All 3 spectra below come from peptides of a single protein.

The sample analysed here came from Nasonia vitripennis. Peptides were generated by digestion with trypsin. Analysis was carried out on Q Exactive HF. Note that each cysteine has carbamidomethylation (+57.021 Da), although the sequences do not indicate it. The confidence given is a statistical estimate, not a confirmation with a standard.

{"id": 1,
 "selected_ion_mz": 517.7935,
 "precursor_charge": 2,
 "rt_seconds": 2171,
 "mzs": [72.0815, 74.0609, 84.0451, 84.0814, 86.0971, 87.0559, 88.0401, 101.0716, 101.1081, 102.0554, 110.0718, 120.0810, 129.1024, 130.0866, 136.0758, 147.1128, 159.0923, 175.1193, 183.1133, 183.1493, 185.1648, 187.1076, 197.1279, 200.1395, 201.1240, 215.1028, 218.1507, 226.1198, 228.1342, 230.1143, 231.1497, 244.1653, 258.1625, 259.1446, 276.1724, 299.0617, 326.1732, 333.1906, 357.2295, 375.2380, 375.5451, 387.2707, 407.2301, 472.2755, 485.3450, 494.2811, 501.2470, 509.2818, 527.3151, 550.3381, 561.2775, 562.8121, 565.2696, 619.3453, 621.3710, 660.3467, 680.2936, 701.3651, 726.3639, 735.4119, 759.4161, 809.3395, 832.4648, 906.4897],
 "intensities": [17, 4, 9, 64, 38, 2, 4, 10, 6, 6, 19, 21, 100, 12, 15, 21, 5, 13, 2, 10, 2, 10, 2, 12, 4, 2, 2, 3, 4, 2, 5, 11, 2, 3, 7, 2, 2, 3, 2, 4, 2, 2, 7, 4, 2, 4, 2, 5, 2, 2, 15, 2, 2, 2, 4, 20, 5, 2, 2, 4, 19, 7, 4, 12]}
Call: KFVVGGNWK - 99%
Ions assigned:
72.0815,imm. V
84.0814,imm. K-NH3
87.0559,imm. N
101.1081,a1
120.0810,imm. F
129.1024,y1-H2O
130.0866,y1-NH3
147.1128,y1
159.0923,imm. W
258.1625,b2-H2O
259.1446,b2-NH3
276.1724,b2
333.1906,y2
357.2295,b3-H2O
375.2380,b3
509.2818,p-NH3++
561.2775,y5
660.3467,y6
759.4161,y7
906.4897,y8

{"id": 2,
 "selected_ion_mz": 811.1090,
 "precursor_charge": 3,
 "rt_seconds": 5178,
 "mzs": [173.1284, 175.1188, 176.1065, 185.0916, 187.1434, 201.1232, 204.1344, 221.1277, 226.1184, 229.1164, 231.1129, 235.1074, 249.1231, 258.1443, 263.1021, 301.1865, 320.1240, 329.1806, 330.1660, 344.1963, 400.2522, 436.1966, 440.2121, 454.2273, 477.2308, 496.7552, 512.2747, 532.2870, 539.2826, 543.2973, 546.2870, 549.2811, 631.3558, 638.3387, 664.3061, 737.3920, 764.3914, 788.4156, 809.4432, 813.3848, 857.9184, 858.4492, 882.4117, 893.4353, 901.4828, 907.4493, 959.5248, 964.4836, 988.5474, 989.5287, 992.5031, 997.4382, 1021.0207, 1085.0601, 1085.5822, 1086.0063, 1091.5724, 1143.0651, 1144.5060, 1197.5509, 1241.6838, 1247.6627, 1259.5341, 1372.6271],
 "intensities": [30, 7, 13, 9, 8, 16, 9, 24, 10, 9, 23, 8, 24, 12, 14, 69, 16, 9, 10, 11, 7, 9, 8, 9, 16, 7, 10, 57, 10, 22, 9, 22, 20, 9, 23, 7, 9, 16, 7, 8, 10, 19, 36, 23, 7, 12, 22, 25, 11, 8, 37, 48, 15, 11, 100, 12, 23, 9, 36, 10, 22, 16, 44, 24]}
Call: AGPLDPNVEVVVGVPSIYLTYTK - 99%
Ions assigned:
226.1184,b3
440.2121,internal-LDPN
454.2273,b5
512.2747,y4
539.2826,internal-PNVEV
543.2973,y9++
764.3914,b8
788.4156,y6
893.4353,b9
988.5474,y8
992.5031,b10
1085.5822,y9
1091.5724,b11
1241.6838,y11
1247.6627,b13
Further peaks fit a co-eluting peptide: FTLDFDAFDLCTR [z=2] - y1 175.1188, b2 249.1231, y3 436.1966, b4 477.2308, y4 549.2811, y5 664.3061, y7 882.4117, y8 997.4382, y9 1144.5060, y10 1259.5341, y11 1372.6271

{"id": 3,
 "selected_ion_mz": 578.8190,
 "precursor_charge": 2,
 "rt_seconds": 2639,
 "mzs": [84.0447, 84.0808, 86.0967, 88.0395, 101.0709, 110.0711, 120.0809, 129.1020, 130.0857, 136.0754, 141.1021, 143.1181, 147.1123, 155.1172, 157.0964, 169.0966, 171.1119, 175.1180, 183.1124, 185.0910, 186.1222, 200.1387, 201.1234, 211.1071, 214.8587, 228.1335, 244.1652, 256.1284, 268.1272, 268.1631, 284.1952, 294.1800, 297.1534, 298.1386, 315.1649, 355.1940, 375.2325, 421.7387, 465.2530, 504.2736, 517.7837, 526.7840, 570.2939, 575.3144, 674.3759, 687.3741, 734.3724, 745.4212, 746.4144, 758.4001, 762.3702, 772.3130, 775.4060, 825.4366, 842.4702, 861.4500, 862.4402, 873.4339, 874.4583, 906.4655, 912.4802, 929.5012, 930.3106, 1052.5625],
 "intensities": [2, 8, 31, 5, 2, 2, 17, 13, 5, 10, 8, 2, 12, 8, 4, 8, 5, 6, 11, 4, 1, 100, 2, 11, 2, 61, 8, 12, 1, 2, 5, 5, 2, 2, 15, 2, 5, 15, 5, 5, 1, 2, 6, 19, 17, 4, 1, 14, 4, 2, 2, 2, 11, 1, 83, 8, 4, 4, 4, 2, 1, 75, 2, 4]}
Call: NISPAVAESIR - 99%
Ions assigned:
84.0447,imm. E-H2O
86.0967,imm. L/I
141.1021,internal-PA-CO
143.1181,internal-AV-CO
157.0964,internal-SP-CO
169.0966,internal-PA
171.1119,internal-AV
175.1180,y1
183.1124,internal-IS-H2O
185.0910,internal-SP
200.1387,a2
201.1234,internal-IS
211.1071,b2-NH3
228.1335,b2
256.1284,internal-SPA
268.1631,internal-PAV
297.1534,b3-H2O
298.1386,b3-NH3
315.1649,b3
355.1940,internal-SPAV
375.2325,y3
421.7387,y8++
465.2530,y9++
504.2736,y4
575.3144,y5
674.3759,y6
745.4212,y7
825.4366,y8-NH3
842.4702,y8
912.4802,y9-NH3
929.5012,y9

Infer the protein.
Triosephosphate isomerase (100114064, A0A7M7IUE0).

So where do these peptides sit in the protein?
KFVVGGNWK (4-12), AGPLDPNVEVVVGVPSIYLTYTK (29-51), NISPAVAESIR (194-204).

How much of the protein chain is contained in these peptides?
43 of 247 residues (17%).